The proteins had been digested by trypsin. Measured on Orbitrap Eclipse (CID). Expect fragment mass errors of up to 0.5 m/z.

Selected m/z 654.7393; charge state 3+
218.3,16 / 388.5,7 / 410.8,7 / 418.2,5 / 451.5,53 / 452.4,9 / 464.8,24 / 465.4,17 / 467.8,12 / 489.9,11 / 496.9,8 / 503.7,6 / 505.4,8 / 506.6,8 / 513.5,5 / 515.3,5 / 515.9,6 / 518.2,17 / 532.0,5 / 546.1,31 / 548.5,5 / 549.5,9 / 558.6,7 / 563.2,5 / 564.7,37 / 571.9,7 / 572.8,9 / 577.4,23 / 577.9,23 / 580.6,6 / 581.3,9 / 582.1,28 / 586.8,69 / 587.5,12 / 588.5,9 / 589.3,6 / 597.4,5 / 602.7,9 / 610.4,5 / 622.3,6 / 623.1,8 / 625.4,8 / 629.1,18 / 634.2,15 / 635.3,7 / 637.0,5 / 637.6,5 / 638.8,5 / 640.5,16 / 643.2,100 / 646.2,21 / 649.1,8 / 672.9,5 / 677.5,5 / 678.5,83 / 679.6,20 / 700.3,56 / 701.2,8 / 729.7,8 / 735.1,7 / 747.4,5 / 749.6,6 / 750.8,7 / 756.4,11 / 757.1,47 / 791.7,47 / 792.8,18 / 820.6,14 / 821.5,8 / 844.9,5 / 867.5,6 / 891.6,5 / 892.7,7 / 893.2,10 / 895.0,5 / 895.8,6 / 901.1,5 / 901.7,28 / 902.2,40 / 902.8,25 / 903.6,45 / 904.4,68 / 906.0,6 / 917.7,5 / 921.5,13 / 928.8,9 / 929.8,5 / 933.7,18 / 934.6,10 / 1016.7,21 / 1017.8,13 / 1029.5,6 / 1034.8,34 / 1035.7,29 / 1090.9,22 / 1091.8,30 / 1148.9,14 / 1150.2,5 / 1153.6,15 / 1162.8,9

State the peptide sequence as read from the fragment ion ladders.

The neutral mass of the precursor (m/z 654.7393, 3+) is 1961.196 Da.

y series | from C-terminus | start H2O + H+ (19.018):
y1 451.5: +432.5 = K(+304.21)
y2 564.7: +113.2 = L/I
y3 678.5: +113.8 = N
y4 791.7: +113.2 = L/I
y5 928.8: +137.1 = H
Delta mass, final y ion to intact peptide (MH+): 1033.4 = a gap that this step does not resolve

b ladder as read from the N-terminus, with a proton (1.007) as the base:
b2 505.4: +504.4 = a mass that would fit A + E, or L/I + S, or T + V, after taking off the terminal +304.21
b3 602.7: +97.3 = P
b4 749.6: +146.9 = F
b5 820.6: +71.0 = A
b6 933.7: +113.1 = L/I
b7 1034.8: +101.1 = T

So far the sequence reads <504.4>PFALTHLNLK[+304.2071], with masses in place of the unread parts. Each L may be isoleucine.

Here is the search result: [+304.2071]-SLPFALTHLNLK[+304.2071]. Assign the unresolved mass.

[+304.2071]-SL weighs 504.323, for the gap of 504.4.
Total: 1961.196 Da calculated, 1961.196 Da from the precursor.

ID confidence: very strong, 99%
Fragment assignments: 451.5 [y1], 452.4 [y1 13C], 467.8 [b6 2+], 505.4 [b2], 518.2 [b7 2+], 564.7 [y2], 586.8 [b8 2+], 602.7 [b3], 634.2 [b9-H2O 2+], 643.2 [b9 2+], 678.5 [y3], 679.6 [y3 13C], 700.3 [b10 2+], 729.7 [y10 2+], 749.6 [b4], 791.7 [y4], 792.8 [y4 13C], 820.6 [b5], 821.5 [b5 13C], 928.8 [y5], 929.8 [y5 13C], 933.7 [b6], 934.6 [b6 13C], 1034.8 [b7]